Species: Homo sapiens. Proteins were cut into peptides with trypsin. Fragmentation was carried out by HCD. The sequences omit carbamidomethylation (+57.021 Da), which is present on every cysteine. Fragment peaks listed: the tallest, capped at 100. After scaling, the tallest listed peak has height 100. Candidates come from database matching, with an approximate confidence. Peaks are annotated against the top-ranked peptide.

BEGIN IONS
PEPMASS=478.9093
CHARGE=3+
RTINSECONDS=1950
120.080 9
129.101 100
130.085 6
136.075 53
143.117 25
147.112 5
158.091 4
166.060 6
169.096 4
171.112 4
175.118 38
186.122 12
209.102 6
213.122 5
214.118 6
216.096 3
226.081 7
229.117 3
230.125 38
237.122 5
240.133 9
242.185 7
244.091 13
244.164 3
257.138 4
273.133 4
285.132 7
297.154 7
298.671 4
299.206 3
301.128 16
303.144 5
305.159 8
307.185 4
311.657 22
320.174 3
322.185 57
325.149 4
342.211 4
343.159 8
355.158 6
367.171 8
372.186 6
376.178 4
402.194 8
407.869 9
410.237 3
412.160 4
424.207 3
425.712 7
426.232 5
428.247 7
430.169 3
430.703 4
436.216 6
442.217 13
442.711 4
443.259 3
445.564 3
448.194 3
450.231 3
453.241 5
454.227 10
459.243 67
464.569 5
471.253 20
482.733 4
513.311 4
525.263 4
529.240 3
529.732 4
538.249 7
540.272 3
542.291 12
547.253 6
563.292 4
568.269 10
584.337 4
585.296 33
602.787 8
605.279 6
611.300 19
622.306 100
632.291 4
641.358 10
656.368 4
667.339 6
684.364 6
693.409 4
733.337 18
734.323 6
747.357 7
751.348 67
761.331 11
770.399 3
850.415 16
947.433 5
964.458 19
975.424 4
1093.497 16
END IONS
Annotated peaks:
| m/z | ion |
|---|---|
| 175.118 | y1 |
| 322.185 | y2 |
| 459.243 | y3 |
| 230.125 | y3^2 |
| 622.306 | y4 |
| 311.657 | y4^2 |
| 751.348 | y5 |
| 376.178 | y5^2 |
| 850.415 | y6 |
| 425.712 | y6^2 |
| 964.458 | y7 |
| 482.733 | y7^2 |
| 1093.497 | y8 |
| 547.253 | y8^2 |
| 611.300 | y9^2 |
| 407.869 | y9^3 |
| 445.564 | y10^3 |
| 214.118 | b2 |
| 342.211 | b3 |
| 471.253 | b4 |
| 585.296 | b5 |
| 684.364 | b6 |
| 158.091 | y1-NH3 |
| 305.159 | y2-NH3 |
| 442.217 | y3-NH3 |
| 605.279 | y4-NH3 |
| 303.144 | y4-NH3^2 |
| 733.337 | y5-H2O |
| 734.323 | y5-NH3 |
| 367.171 | y5-H2O^2 |
| 947.433 | y7-NH3 |
| 538.249 | y8-H2O^2 |
| 602.787 | y9-NH3^2 |
| 453.241 | b4-H2O |
| 454.227 | b4-NH3 |
| 568.269 | b5-NH3 |
| 667.339 | b6-NH3 |
| 186.122 | a2 |
| 443.259 | a4 |
| 656.368 | a6 |
| 216.096 | int. EN-CO |
| 226.081 | int. EN-H2O |
| 229.117 | int. VE |
| 242.185 | int. LK |
| 244.091 | int. EN |
| 257.138 | int. HF-CO |
| 273.133 | int. YH-CO |
| 285.132 | int. HF |
| 301.128 | int. YH |
| 325.149 | int. ENV-H2O |
| 343.159 | int. ENV |
| 372.186 | int. KEN |
| 412.160 | int. EYH-H2O |
| 430.169 | int. EYH |
| 448.194 | int. YHF |
| 529.240 | int. VEYH |
| 120.080 | Imm-F |
| 136.075 | Imm-Y |
First choice: (carb)-GLKENVEYHFR
Reliability: 99%
Modified residues: carbamylation on the N-terminus; Calculated monoisotopic mass: 1433.7052 Da; Protein's organism: Homo sapiens; Neutral mass: 1433.706 Da; Residues the ladder does not order: none